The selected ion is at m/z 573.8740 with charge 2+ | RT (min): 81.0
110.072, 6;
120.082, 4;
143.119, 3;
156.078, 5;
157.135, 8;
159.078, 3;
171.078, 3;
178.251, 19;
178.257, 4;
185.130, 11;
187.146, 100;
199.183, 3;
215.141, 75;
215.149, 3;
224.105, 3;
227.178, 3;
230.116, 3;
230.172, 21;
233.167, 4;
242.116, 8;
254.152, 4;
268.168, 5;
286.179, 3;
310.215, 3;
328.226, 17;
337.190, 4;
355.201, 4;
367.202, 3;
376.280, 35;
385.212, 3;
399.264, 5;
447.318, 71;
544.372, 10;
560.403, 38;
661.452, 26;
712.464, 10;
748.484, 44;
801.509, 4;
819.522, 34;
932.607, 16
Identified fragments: 376.280 is y1 +K[+229.1629] | 447.318 is y2 +A | 560.403 is y3 +L | 661.452 is y4 +T | 748.484 is y5 +S | 819.522 is y6 +A | 932.607 is y7 +L | 215.141 is b2 +TL | 328.226 is b3 +L | 399.264 is b4 +A | 801.509 is y6-H2O | 310.215 is b3-H2O | 187.146 is a2 | 157.135 is int(LA-CO) | 159.078 is int(AS) | 185.130 is int(LA) | 199.183 is int(LL-CO) | 227.178 is int(LL) | 268.168 is int(TLA-H2O) | 286.179 is int(TLA) | 230.172 is cleaved tag
Best hit: TLLASTLAK[+229.1629]
Reliability: 99%
Next best: nothing close
Modified residues: a TMT 6/10/11-plex tag on K9
Molecular formula: C49[13C]4H96N11[15N]O15
Theoretical neutral mass: 1145.7223 Da
Precursor mass error: +9.7 ppm
Share of listed intensity explained: 84%
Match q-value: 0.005
From protein: ATP-dependent Clp protease ATP-binding subunit ClpX (clpX, B8FVI0)
Location: 123-131
Observed mass: 1145.733 Da
Stretches of unproven order: T1-L2

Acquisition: Biological source: Desulfitobacterium hafniense DCB-2. Proteins were digested with trypsin. Precursors were fragmented using HCD; instrument: Orbitrap Fusion Lumos.